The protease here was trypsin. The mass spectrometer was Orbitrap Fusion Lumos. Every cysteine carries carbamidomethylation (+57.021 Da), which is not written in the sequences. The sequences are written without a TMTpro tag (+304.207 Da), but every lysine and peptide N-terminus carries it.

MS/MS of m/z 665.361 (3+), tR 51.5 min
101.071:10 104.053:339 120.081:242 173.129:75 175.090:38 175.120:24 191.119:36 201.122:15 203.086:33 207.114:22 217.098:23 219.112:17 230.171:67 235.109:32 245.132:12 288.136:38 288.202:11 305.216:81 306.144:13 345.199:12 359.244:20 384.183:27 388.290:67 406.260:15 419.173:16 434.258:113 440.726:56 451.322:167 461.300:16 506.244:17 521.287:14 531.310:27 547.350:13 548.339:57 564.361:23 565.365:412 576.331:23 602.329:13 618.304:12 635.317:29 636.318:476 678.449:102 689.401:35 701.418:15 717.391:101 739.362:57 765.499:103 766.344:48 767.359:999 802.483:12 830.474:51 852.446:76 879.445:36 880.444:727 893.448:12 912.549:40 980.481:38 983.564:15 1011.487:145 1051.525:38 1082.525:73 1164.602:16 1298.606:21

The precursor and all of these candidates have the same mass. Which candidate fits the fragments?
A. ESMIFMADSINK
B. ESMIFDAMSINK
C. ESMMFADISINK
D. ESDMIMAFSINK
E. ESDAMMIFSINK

Which one? D, ESDMIMAFSINK. The counts of b and y ions that match are 5 for A, 5 for B, 5 for C, 11 for D and 8 for E.

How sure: confident
Fragment annotation: 104.053 [imm M], 120.081 [imm F], 173.129 [int SI-CO], 175.090 [int MA-CO], 191.119 [int AF-CO], 201.122 [int SI], 203.086 [int MA], 207.114 [int FS-CO], 217.098 [int FS-H2O], 219.112 [int AF], 235.109 [int FS], 245.132 [int MI], 288.136 [int AFS-H2O], 305.216 [cleaved tag], 306.144 [int AFS], 406.260 [a1+], 434.258 [b1+], 451.322 [y1+], 521.287 [b2+], 548.339 [y2-NH3+], 565.365 [y2+], 618.304 [b3-H2O+], 636.318 [b3+], 678.449 [y3+], 739.362 [a4+], 767.359 [b4+], 852.446 [a5+], 880.444 [b5+], 912.549 [y5+], 1011.487 [b6+], 1082.525 [b7+], 1298.606 [b9-H2O+]
Likely also present: EPWLLASQYQDAIR/3 at m/z 665.37, with 175.120 [y1+], 288.202 [y2+], 359.244 [y3+], 531.310 [b2+], 602.329 [y5+], 717.391 [b3+], 830.474 [b4+], 893.448 [y7+], 980.481 [y8+], 1051.525 [y9+], 1164.602 [y10+]